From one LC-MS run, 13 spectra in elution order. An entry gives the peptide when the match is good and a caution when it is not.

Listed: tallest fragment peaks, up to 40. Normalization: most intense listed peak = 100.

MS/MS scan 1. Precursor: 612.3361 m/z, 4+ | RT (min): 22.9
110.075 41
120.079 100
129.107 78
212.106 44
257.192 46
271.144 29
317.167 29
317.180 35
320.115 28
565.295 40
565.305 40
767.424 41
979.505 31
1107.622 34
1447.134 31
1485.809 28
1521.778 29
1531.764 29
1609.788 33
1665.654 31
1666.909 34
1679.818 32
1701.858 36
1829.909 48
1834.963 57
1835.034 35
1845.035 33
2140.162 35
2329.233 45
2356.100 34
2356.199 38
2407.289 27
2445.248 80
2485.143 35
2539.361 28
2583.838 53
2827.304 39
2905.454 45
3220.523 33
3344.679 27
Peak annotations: Imm-F (120.079), y16 (1701.858)
ID: NIRITFVENVATLQFAKAEPAN
Confidence in the match: 55%
Lower-ranked matches: other (45%)

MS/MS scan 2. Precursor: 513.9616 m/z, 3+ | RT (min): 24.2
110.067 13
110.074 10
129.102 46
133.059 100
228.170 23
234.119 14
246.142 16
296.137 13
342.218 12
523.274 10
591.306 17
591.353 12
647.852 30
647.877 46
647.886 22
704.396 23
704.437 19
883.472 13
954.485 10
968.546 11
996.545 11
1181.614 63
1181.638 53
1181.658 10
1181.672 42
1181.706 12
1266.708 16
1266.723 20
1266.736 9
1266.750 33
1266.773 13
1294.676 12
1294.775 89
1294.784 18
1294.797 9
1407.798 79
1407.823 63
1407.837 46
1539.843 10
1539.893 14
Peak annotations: Imm-H (110.074), y1 (133.059), b2 (228.170), y2 (246.142), int(ASH) (296.137), b3 (342.218), b11(2+) (591.306), y12-18(2+) (647.852), b12(2+) (647.877), b13(2+) (704.396), b8 (883.472), b9 (996.545), y11-17 (1181.614), b11 (1181.638), a12 (1266.723), y12-18 (1294.676), b12 (1294.775), b13 (1407.823), precursor (1539.843)
ID: VKNFVASHIANILN
Confidence in the match: 99%

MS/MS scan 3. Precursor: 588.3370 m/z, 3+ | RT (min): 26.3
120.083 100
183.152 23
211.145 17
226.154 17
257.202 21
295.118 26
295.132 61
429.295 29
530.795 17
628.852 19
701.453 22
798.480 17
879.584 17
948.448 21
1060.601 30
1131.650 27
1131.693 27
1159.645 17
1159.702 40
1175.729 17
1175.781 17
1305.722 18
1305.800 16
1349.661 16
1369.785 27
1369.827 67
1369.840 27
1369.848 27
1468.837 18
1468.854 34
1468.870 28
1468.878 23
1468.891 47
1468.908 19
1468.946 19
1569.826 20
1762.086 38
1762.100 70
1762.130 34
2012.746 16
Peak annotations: Imm-F (120.083), y2 (295.132), b10(2+) (530.795), b12(2+) (628.852), b6 (701.453), b10 (1060.601), a11 (1131.650), b11 (1159.645), b13 (1369.785), b14 (1468.870)
ID: KGRIFVGSSQVPIVFE
Confidence in the match: 90%

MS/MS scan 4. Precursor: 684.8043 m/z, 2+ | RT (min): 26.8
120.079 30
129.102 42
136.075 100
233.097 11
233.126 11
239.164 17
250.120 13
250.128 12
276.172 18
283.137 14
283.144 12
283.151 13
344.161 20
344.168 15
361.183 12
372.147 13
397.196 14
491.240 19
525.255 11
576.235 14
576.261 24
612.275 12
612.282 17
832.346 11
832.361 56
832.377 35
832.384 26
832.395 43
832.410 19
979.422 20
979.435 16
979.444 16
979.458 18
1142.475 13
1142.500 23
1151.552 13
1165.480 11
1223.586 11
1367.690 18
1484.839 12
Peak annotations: Imm-F (120.079), Imm-Y (136.075), y2-17 (233.097), y2 (250.120), b3-18 (372.147), y3 (397.196), y5 (525.255), b5-18 (576.235), y6 (612.282), y8 (832.361), y9 (979.435), y10 (1142.500)
ID: EPYFGYSGAFKC
Confidence in the match: 99%

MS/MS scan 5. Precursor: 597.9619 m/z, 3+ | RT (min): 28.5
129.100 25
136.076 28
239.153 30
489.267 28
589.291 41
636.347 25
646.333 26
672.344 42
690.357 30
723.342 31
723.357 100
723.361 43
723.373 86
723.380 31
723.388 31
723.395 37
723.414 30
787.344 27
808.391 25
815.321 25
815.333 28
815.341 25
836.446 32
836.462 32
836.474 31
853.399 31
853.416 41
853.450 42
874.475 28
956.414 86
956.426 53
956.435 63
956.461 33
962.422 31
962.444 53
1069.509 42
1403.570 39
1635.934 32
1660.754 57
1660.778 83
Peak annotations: Imm-Y (136.076), y4 (489.267), b5 (589.291), y5 (636.347), b6-18 (672.344), b6 (690.357), y6 (723.373), y7 (836.446), b7 (853.416), b8 (956.414), b9 (1069.509), b14 (1660.778)
ID: TPKDFTYCISFNKDL
Confidence in the match: 99%

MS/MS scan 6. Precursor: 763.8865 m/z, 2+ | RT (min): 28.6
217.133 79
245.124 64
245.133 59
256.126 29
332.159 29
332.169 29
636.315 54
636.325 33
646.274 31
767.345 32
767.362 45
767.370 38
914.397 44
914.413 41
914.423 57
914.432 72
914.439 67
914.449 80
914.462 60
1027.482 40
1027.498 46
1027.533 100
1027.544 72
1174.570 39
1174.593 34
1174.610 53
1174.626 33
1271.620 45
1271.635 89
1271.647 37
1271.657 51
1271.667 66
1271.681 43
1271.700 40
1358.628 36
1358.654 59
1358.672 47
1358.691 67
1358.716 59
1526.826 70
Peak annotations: b3 (256.126), y3-17 (332.159), y11(2+) (636.325), y7 (767.362), y8 (914.432), y9 (1027.498), y10 (1174.570), y11 (1271.635), y12 (1358.672)
ID: APSPFLFSETTAMK
Confidence in the match: 90%

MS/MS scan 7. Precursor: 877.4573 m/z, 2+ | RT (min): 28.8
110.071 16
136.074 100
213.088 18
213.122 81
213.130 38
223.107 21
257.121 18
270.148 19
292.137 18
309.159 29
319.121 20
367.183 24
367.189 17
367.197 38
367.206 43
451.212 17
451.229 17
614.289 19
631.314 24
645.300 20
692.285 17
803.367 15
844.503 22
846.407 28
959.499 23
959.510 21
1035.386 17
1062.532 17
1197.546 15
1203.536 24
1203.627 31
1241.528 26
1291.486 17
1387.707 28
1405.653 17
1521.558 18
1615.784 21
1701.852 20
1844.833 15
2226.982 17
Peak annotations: Imm-H (110.071), b2 (213.088), y2 (213.122), y3 (270.148), y4 (367.197), b6 (631.314), b9 (846.407), b10 (959.499), b12 (1203.627), b14 (1387.707)
ID: DPLPAHSGALPFPSPGPP
Confidence in the match: 90%

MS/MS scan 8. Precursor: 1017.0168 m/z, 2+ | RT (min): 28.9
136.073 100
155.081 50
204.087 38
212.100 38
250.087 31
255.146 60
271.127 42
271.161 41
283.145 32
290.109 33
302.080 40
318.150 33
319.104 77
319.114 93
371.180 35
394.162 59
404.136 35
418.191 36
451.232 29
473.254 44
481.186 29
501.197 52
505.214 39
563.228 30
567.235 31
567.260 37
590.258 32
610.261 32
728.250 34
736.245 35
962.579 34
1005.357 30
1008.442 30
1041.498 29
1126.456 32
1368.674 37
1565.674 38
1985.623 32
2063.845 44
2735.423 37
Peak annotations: Imm-Y (136.073), b2 (155.081), b3 (212.100), a4 (255.146), b4 (283.145), b6 (451.232), y8 (962.579), y11 (1368.674)
ID: GPGAPADVQYDLYLNVANR
Confidence in the match: 90%

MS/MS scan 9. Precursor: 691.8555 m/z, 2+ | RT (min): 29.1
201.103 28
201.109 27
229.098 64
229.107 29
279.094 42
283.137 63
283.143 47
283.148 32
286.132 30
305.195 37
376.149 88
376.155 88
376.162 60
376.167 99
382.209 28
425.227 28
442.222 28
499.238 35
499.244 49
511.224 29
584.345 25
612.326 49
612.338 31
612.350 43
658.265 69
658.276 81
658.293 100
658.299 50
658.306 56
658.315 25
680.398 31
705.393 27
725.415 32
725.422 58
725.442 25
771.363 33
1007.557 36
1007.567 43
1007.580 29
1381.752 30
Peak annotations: int(PGQ) (283.143), y3 (376.155), a7 (584.345), b7 (612.338), y6 (658.293), b8 (725.422), b11 (1007.557)
ID: IGLDAAALPGQPME
Confidence in the match: 90%

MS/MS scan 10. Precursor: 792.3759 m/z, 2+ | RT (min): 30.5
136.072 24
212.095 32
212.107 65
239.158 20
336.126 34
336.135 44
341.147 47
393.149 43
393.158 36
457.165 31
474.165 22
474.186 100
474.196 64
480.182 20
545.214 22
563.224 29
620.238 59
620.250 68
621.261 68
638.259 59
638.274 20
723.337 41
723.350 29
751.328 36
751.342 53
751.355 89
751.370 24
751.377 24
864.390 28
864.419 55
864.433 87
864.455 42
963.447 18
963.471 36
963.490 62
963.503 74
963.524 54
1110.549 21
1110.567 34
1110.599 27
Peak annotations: b2 (212.107), b4-17 (457.165), b4 (474.196), b5 (621.261), y9 (963.471), y10 (1110.549)
ID: NPFDFPFVSQGEVT
Confidence in the match: 60%
Lower-ranked matches: other (40%)

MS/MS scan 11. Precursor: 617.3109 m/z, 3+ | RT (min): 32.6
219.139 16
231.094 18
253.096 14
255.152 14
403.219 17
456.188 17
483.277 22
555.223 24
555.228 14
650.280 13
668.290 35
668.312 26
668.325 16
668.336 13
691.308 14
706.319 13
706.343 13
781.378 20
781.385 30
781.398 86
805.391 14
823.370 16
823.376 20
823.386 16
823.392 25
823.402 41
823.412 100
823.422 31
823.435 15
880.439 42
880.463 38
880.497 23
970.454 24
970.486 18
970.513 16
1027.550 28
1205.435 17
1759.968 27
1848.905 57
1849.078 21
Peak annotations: b2 (253.096), y2 (255.152), y4 (483.277), b6 (555.223), b7-18 (650.280), b7 (668.290), y12-17(2+) (668.336), int(PNEDLH) (706.319), b8 (781.385), y7-18 (805.391), y7 (823.392), b9 (880.463), y8 (970.454), b10 (1027.550)
ID: DHGSTGILVFPNEDLHV
Confidence in the match: 90%

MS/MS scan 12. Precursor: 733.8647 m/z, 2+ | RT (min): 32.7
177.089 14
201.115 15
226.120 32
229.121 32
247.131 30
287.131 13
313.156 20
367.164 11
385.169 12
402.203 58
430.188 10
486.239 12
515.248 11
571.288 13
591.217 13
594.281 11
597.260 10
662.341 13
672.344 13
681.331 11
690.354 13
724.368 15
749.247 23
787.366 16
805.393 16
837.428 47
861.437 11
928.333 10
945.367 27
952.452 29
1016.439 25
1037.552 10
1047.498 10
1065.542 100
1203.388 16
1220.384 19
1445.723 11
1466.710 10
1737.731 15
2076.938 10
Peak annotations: y2 (177.089), b2 (229.121), int(PQS) (313.156), y4 (402.203), b7-18 (787.366), b8 (952.452), a9 (1037.552), b9 (1065.542)
ID: DLFGDKEFLPQSA
Confidence in the match: 90%

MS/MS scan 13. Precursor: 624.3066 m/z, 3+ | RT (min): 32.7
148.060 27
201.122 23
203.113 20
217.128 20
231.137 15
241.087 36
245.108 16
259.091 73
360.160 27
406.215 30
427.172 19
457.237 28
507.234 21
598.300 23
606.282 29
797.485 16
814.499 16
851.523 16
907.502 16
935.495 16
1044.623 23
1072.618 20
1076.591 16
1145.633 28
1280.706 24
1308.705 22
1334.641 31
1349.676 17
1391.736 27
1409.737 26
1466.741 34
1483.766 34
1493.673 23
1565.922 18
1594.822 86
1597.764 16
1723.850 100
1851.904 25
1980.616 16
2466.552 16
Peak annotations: y1 (148.060), y2-18 (259.091), int(PFD) (360.160), b10(2+) (598.300), b11 (1308.705), b12-18 (1391.736), b12 (1409.737), b13 (1466.741), b14 (1594.822), b15 (1723.850)
ID: YPFDFQGARIITGQEE
Confidence in the match: 90%

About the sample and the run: Sample: Homo sapiens. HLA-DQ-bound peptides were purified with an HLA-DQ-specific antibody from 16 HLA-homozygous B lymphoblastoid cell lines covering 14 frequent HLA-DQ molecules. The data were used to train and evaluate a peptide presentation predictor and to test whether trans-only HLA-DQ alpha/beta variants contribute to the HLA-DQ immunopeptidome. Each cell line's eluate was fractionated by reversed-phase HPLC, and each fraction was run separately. Sample details: run type: fraction series; strain: IHW09075; material: HLA-homozygous B lymphoblastoid cells; medium: RPMI with 15% fetal bovine serum and sodium pyruvate; extract: HLA-DQ-bound peptides (SPVL3 antibody affinity eluate); fraction: RP-HPLC fraction 23. No enzymatic digestion preceded the measurement of these peptides. Tandem mass spectra were obtained on TripleTOF 5600.